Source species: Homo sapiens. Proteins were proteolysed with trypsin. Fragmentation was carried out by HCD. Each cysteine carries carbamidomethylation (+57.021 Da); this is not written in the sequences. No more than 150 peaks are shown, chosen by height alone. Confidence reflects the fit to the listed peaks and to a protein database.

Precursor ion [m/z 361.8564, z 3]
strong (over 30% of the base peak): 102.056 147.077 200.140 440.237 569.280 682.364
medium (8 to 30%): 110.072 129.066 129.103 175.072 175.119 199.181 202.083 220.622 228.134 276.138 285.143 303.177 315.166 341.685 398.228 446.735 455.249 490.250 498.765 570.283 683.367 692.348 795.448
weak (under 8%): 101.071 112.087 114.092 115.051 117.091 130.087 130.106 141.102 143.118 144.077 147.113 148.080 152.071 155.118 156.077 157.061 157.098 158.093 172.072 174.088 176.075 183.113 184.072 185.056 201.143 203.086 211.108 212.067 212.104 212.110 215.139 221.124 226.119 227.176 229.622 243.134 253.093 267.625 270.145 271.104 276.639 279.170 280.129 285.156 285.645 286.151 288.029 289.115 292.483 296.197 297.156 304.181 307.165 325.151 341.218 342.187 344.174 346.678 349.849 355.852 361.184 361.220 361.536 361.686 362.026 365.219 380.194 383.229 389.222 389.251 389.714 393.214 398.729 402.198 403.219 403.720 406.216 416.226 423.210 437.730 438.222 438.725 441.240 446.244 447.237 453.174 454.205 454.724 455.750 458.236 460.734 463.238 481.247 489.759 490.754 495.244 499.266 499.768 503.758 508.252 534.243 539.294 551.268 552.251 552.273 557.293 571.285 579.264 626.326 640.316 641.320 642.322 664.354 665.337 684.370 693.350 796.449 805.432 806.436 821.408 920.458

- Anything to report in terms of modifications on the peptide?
  No, none to report.

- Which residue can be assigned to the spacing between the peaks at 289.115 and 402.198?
  Gap: 113.083 | Match: leucine or isoleucine (L/I) | Residue mass: 113.084

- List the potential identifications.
  1. SSNLIEHQR [confident]

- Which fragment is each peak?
  101.071 -> Q immonium, 102.056 -> E immonium, 110.072 -> H immonium, 112.087 -> R-NH3 immonium, 147.077 -> a2, 148.080 -> a2 M+1, 157.061 -> b2-H2O, 158.093 -> y1-NH3, 174.088 -> int SN-CO, 175.072 -> b2, 175.119 -> y1, 176.075 -> b2 M+1, 184.072 -> int SN-H2O, 199.181 -> int LI-CO, 200.140 -> int NL-CO, 201.143 -> int NL-CO M+1, 202.083 -> int SN, 203.086 -> int SN M+1, 212.110 -> y3-NH3 2+, 215.139 -> int IE-CO, 220.622 -> y3 2+, 221.124 -> y3 2+ M+1, 227.176 -> int LI, 228.134 -> int NL, 243.134 -> int IE, 271.104 -> b3-H2O, 276.138 -> y4-H2O 2+, 276.639 -> y4-H2O 2+ M+1, 285.143 -> y4 2+, 285.645 -> y4 2+ M+1, 286.151 -> y2-NH3, 289.115 -> b3, 297.156 -> int SNL-H2O, 303.177 -> y2, 304.181 -> y2 M+1, 315.166 -> int SNL, 341.218 -> int NLI, 341.685 -> y5 2+, 342.187 -> y5 2+ M+1, 355.852 -> p-H2O 3+, 380.194 -> int IEH, 389.222 -> y6-H2O 2+, 389.714 -> y6-NH3 2+, 398.228 -> y6 2+, 398.729 -> y6 2+ M+1, 402.198 -> b4, 423.210 -> y3-NH3, 440.237 -> y3, 441.240 -> y3 M+1, 446.244 -> y7-H2O 2+, 446.735 -> y7-NH3 2+, 447.237 -> y7-NH3 2+ M+1, 455.249 -> y7 2+, 455.750 -> y7 2+ M+1, 489.759 -> y8-H2O 2+, 490.250 -> y8-NH3 2+, 490.754 -> y8-NH3 2+ M+1, 498.765 -> y8 2+, 499.266 -> y8 2+ M+1, 499.768 -> y8 2+ M+2, 508.252 -> int IEHQ, 551.268 -> y4-H2O, 552.251 -> y4-NH3, 552.273 -> y4-H2O M+1, 569.280 -> y4, 570.283 -> y4 M+1, 571.285 -> y4 M+2, 664.354 -> y5-H2O, 665.337 -> y5-NH3, 682.364 -> y5, 683.367 -> y5 M+1, 684.370 -> y5 M+2, 795.448 -> y6, 796.449 -> y6 M+1